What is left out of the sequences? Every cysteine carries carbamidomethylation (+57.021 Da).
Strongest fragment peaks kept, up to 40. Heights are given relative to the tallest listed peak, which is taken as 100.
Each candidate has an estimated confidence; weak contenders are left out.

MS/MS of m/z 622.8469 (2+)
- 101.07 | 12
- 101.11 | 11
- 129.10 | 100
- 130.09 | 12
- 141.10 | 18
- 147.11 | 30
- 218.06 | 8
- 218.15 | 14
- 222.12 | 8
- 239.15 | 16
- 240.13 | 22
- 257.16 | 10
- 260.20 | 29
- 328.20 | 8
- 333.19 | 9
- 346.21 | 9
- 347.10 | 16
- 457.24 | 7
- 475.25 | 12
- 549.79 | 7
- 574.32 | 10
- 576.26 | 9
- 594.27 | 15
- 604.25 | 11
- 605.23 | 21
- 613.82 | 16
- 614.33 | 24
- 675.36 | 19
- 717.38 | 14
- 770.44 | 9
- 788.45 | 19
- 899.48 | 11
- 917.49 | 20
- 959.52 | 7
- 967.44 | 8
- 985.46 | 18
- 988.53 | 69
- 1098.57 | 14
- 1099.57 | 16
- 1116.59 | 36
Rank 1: KQAELTVEQAK (almost certain)
PTMs: none
Elemental formula: C53H93N15O19
Explained intensity: 71%
Cleavages seen: 10 of 10
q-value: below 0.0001
Precursor neutral mass: 1243.679 Da
Assignments:
- 101.07: Q immonium
- 101.11: a1
- 129.10: y1-H2O
- 130.09: y1-NH3
- 147.11: y1
- 218.15: y2
- 239.15: b2-H2O
- 240.13: b2-NH3
- 257.16: b2
- 328.20: b3
- 346.21: y3
- 457.24: b4
- 475.25: y4
- 549.79: b10++
- 574.32: y5
- 614.33: precursor-NH3++
- 675.36: y6
- 770.44: b7
- 788.45: y7
- 899.48: b8
- 917.49: y8
- 988.53: y9
- 1098.57: b10
- 1099.57: y10-NH3
- 1116.59: y10

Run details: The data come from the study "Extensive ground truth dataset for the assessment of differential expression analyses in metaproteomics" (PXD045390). Proteolysis: trypsin. The mass spectrometer used was Orbitrap Exploris 480, with HCD as the fragmentation method.